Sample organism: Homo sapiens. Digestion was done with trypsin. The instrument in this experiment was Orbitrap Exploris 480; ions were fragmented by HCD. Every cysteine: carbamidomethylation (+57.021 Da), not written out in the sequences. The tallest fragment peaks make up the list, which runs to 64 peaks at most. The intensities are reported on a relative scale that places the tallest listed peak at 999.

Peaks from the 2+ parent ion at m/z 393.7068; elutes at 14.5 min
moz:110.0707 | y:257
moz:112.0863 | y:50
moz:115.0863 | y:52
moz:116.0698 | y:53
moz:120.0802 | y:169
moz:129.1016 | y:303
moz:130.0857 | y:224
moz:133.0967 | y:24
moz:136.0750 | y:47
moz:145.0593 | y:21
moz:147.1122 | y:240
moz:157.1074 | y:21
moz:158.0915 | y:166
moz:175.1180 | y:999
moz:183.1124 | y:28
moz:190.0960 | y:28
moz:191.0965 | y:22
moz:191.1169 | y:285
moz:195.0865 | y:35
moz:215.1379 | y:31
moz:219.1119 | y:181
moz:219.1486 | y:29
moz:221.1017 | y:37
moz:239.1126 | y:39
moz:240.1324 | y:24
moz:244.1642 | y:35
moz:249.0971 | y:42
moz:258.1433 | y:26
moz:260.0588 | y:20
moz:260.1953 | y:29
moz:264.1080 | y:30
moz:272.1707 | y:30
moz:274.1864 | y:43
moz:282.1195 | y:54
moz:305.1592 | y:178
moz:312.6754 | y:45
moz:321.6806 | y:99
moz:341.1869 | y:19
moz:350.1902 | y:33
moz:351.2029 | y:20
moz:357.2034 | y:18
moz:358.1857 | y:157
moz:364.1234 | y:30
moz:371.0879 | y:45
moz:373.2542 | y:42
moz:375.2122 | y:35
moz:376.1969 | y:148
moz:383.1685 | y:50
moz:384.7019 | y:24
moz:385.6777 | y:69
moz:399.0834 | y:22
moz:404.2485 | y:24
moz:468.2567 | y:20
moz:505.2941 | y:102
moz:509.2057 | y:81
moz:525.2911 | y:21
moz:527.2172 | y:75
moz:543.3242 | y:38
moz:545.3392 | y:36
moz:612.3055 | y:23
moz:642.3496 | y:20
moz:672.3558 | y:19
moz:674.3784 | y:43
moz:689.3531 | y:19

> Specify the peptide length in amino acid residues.
8 residues in total.

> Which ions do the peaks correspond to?
y1+ +K: 147.1122
y2+ +I: 260.1953
y4+ +SG: 404.2485
y5+ +T: 505.2941
y6+ +H: 642.3496
y6++: 321.6806
y7++ +G: 350.1902
b2+ +SG: 145.0593
b3+ +H: 282.1195
b4+ +T: 383.1685
b6+ +SG: 527.2172
y1-H2O+: 129.1016
y1-NH3+: 130.0857
y6-H2O++: 312.6754
y7-H2O++: 341.1869
b3-H2O+: 264.1080
b6-H2O+: 509.2057
precursor-H2O++: 384.7019
internal SGI-H2O: 240.1324
internal SGI: 258.1433
imm. H: 110.0707

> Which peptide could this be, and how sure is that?
SGHTSGIK
Match confidence: near certain
Competing matches: none close